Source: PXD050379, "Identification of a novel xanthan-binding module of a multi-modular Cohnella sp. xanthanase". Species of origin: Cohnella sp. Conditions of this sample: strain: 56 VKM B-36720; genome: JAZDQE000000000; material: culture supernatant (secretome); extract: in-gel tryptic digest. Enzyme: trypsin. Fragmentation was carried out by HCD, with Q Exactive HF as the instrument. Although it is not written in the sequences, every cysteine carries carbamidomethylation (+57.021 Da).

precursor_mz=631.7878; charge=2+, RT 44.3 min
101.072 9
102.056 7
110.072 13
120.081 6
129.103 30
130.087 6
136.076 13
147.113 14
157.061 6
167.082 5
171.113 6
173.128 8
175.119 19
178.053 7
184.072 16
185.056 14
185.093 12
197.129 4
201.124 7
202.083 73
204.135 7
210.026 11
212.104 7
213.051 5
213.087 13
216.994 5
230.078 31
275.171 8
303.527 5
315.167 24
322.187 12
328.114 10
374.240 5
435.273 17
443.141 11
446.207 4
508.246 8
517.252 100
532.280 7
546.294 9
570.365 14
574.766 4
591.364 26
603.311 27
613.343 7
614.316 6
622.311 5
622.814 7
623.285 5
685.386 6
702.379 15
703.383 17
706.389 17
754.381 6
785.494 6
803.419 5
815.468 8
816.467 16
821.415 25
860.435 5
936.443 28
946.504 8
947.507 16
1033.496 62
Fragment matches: 175.119 = y1, 322.187 = y2, 435.273 = y3, 591.364 = y5, 706.389 = y6, 821.415 = y7, 936.443 = y8, 1033.496 = y9, 517.252 = y9++, 574.766 = y10++, 230.078 = b2, 508.246 = y9-H2O++, 213.051 = b2-NH3, 202.083 = a2, 185.093 = int(DP-CO), 213.087 = int(DP), 328.114 = int(DPD), 443.141 = int(DPDD), 120.081 = immonium F
Best hit: NDPDDDGVIFR
Certainty: confident, 99%
Modified residues: none | Intensity explained: 52% | Bond coverage: 9 of 10 | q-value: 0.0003 | Protein: DUF1292 domain-containing protein (KB449_16025, A0ABT6TI29) | Position in protein: 51-61 | Precursor neutral mass: 1261.561 Da | Residues whose order the peaks leave open: G7-V8
Probable second peptide in the scan: SNIMLVGPTGSGK, 2+, precursor 630.84. Ions: 147.113 = y1, 204.135 = y2, 315.167 = b3, 446.207 = b4, 603.311 = y7, 702.379 = y8, 815.468 = y9, 946.504 = y10